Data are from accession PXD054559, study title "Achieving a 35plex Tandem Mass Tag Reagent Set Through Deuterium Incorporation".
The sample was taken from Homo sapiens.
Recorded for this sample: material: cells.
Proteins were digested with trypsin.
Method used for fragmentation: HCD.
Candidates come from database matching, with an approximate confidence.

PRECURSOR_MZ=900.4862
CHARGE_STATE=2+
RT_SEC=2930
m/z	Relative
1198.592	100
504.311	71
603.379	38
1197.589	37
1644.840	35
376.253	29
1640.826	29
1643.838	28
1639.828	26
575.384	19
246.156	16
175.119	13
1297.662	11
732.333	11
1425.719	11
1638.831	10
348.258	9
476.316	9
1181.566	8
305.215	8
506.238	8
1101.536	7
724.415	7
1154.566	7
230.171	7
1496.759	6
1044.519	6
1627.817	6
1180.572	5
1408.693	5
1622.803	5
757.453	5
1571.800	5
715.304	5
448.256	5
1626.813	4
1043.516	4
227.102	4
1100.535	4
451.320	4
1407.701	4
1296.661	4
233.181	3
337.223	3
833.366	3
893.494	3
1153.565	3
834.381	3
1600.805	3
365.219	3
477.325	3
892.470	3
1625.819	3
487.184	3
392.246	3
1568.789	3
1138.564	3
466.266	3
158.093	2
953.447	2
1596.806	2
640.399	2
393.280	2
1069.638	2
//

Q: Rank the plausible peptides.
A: [+304.2071]-AQVPGPLTPEMEAR
Est. probability: 0.99

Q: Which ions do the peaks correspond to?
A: 158.093 = y1-NH3 | 175.119 = y1 | 227.102 = internal PE | 246.156 = y2 | 305.215 = intact tag | 348.258 = a1 | 365.219 = internal PGPL | 376.253 = b1 | 466.266 = internal PGPLT | 476.316 = a2 | 487.184 = internal PEME | 504.311 = b2 | 506.238 = y4 | 575.384 = a3 | 603.379 = b3 | 715.304 = y6-NH3 | 732.333 = y6 | 757.453 = b5 | 1043.516 = y9 | 1100.535 = y10 | 1180.572 = y11-NH3 | 1197.589 = y11 | 1296.661 = y12 | 1407.701 = y13-NH3 | 1408.693 = y13-NH3+i

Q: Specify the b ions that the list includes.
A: b1, b2, b3 and b5.

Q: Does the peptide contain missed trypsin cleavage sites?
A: Missed cleavages: none.

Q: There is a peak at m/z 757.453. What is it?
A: The identity of the m/z 757.453 peak is b5: the first 5 residues (AQVPG), charge 1+.

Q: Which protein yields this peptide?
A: tRNA endonuclease ANKZF1 (ANKZF1, Q9H8Y5), residues 600 to 613.